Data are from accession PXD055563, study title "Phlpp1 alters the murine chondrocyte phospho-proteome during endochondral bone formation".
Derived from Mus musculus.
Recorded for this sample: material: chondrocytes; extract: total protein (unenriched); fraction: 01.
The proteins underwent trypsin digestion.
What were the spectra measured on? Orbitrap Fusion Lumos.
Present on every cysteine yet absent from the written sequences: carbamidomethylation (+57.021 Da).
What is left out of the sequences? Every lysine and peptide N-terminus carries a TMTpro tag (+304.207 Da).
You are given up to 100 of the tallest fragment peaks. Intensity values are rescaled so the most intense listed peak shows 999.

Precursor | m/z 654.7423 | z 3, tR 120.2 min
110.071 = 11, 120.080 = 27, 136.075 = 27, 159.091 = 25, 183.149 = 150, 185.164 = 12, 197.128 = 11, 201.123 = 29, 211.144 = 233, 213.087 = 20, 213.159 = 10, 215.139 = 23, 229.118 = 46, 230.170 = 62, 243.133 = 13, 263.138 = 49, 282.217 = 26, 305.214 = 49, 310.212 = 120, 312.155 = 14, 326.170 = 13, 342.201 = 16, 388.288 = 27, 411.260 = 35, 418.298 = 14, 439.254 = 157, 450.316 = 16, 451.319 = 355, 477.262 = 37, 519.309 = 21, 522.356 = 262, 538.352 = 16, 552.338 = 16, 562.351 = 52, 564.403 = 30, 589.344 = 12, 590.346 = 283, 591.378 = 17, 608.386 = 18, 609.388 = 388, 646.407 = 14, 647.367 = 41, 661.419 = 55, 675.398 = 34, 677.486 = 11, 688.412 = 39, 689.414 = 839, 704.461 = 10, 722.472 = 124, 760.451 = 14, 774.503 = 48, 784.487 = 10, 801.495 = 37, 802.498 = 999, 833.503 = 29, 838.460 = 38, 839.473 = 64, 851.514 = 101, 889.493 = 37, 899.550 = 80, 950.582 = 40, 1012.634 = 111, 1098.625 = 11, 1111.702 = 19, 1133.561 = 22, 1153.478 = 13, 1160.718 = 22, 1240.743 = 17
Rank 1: DGLVIPLVELSAK - secure, 99%
Modifications: only the fixed ones
Formula: C78[13C]14H158N16[15N]4O25
Matched intensity: 85%
Cleavages seen: 11 of 12
Source protein: Zinc finger SWIM domain-containing protein 8 (Zswim8, Q3UHH1)
Ions assigned: 183.149: internal IP-CO; 185.164: internal LV-CO; 201.123: internal LS; 211.144: internal IP; 213.159: internal LV; 215.139: internal EL-CO; 229.118: internal VE; 243.133: internal EL; 305.214: intact tag; 310.212: internal VIP; 342.201: internal LVE; 439.254: internal PLVE; 451.319: y(1); 477.262: b(2); 522.356: y(2); 552.338: internal PLVEL; 562.351: a(3); 590.346: b(3); 591.378: y(3)-H2O; 609.388: y(3); 661.419: a(4); 689.414: b(4); 704.461: y(4)-H2O; 722.472: y(4); 774.503: a(5); 784.487: b(5)-H2O; 802.498: b(5); 833.503: y(5)-H2O; 851.514: y(5); 899.550: b(6); 950.582: y(6); 1012.634: b(7); 1111.702: b(8); 1160.718: y(8); 1240.743: b(9)